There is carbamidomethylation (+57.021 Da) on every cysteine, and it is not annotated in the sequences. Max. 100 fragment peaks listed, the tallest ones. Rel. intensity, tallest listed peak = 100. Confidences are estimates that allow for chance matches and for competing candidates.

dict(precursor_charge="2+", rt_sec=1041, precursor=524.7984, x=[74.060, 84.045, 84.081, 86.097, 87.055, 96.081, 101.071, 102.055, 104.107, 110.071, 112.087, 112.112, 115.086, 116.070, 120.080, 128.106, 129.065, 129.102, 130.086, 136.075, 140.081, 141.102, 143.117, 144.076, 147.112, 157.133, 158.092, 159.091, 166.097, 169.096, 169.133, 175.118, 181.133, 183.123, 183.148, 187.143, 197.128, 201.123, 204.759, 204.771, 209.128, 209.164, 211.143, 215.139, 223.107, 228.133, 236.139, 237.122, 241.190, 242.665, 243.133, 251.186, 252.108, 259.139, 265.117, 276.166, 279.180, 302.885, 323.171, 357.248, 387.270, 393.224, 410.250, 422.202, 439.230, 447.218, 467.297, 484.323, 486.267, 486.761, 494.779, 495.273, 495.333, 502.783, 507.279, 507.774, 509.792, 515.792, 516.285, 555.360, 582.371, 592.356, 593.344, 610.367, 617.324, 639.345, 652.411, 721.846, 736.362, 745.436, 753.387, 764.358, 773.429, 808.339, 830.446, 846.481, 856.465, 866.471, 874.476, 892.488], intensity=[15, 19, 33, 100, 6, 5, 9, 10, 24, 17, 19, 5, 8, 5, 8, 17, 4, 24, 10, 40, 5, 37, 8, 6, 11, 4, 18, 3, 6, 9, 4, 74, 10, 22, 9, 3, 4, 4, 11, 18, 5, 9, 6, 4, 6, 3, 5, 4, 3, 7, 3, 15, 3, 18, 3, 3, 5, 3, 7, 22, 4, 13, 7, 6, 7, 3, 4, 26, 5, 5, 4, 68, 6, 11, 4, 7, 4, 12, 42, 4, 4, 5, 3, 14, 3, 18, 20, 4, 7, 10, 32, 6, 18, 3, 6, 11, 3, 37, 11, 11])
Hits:
1. KFREAIER [uncertain]
Measured neutral mass: 1047.582 Da
Peak assignments: 84.045 is imm. E-H2O | 84.081 is imm. K-NH3 | 86.097 is imm. L/I | 102.055 is imm. E | 112.087 is imm. R-NH3 | 120.080 is imm. F | 158.092 is y(1)-NH3 | 175.118 is y(1) | 259.139 is b(2)-NH3 | 276.166 is b(2) | 515.792 is prec-H2O²⁺ | 516.285 is prec-NH3²⁺ | 617.324 is y(5) | 745.436 is b(6) | 773.429 is y(6) | 846.481 is a(7) | 856.465 is b(7)-H2O | 874.476 is b(7)

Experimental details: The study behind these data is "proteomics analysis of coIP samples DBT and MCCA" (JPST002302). Source species: Mus musculus. Sample details: genotype: wild type; treatment: anti-MCCA antibody pull-down. Protein digestion was performed with trypsin. Instrument: Q Exactive (fragmentation by HCD).